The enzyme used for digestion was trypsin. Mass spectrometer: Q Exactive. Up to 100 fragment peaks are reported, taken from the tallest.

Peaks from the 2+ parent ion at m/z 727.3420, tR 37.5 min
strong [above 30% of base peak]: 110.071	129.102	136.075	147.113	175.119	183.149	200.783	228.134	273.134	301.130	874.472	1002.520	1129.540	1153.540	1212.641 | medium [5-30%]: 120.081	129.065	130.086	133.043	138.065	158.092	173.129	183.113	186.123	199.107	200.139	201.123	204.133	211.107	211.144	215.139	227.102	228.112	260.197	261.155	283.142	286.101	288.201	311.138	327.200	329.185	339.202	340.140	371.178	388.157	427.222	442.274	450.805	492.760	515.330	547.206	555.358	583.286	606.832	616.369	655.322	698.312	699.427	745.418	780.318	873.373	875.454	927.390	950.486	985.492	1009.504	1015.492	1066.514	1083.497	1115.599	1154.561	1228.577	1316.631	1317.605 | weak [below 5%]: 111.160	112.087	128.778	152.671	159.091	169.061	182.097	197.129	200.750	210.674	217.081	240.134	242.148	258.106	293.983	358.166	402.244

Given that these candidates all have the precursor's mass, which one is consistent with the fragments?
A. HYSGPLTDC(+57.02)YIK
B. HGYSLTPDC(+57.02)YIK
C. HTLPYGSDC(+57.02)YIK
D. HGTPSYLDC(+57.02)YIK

Best fit: A

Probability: 99%
Ions assigned:
110.071 Imm-H
129.102 y1-H2O
130.086 y1-NH3
133.043 Imm-C(cam)
136.075 Imm-Y
147.113 y1
260.197 y2
273.134 a2
301.130 b2
388.157 b3
427.222 internal-PLTD
583.286 y4
655.322 b6
698.312 y5
1009.504 y8
1066.514 y9
1153.540 y10
1316.631 y11